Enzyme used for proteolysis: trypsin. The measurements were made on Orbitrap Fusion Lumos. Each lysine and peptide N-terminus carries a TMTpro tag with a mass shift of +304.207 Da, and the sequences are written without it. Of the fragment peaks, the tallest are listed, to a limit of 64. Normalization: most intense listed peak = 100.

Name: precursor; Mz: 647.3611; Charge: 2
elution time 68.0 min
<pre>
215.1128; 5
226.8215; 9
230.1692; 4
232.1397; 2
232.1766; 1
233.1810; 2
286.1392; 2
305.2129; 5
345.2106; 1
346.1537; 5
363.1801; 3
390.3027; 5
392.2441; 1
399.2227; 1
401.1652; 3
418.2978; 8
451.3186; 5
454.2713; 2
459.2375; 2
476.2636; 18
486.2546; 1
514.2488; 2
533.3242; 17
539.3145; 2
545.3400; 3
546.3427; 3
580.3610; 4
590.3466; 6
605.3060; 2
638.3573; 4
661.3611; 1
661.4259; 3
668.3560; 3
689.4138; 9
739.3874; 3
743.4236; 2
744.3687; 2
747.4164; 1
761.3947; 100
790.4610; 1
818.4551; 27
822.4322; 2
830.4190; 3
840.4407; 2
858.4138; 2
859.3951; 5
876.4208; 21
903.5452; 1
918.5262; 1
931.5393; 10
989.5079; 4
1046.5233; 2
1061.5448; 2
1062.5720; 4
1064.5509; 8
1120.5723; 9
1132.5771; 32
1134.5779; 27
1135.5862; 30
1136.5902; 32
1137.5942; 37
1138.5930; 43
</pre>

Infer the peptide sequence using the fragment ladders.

The precursor sits at m/z 647.3611 with charge 2+, so the neutral mass is 1292.708 Da.

y ions, from the C-terminus, starting at water plus a proton (19.018):
y2 232.1397: +213.1219 = tentatively G + R, or N + V, order unknown
y3 363.1801: +131.0404 = M
y4 476.2636: +113.0835 = L/I
y5 605.3060: +129.0424 = E
y? 761.3947: +156.0887 = tentatively R, or G + V, order unknown
y? 876.4208: +115.0261 = a mass that would fit D
The gap from the last y ion to the whole peptide (MH+) is 417.29, which corresponds to L/I with the terminal +304.21

b ladder as read from the N-terminus, with a proton (1.007) as the base:
b1 418.2978: +417.2905 = L/I with the terminal +304.21
b2 533.3242: +115.0264 = a mass that would fit D
b3 590.3466: +57.0224 = G
b4 689.4138: +99.0672 = V
b5 818.4551: +129.0413 = E
b6 931.5393: +113.0842 = L/I
b7 1062.5720: +131.0327 = M
Delta mass, final b ion to full peptide (MH+ minus water): 213.13 = tentatively G + R, order unknown

These singly charged ions give only part of the sequence: L[115.0264]GVELM[213.1219]. L = Leu or Ile.

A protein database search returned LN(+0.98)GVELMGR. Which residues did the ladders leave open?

115.0264: N(+0.98), 115.027 by calculation
213.1219: GR, 213.123 by calculation
Total: 1292.708 Da calculated, 1292.708 Da from the precursor.

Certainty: 0.99
Labelled peaks: 761.3947 y7, 818.4551 b5, 876.4208 y8, 476.2636 y4, 533.3242 b2, 931.5393 b6, 689.4138 b4, 418.2978 b1, 590.3466 b3, 346.1537 y3-NH3, 305.2129 tag ion, 390.3027 a1, 859.3951 y8-NH3, 215.1128 y2-NH3, 638.3573 parent-H2O++, 1062.5720 b7, 401.1652 N(+0.98)GVE internal, 363.1801 y3, 858.4138 y8-H2O, 286.1392 GVE internal, 232.1397 y2, 459.2375 y4-NH3, 605.3060 y5, 744.3687 y7-NH3, 790.4610 a5, 399.2227 GVEL internal, 903.5452 a6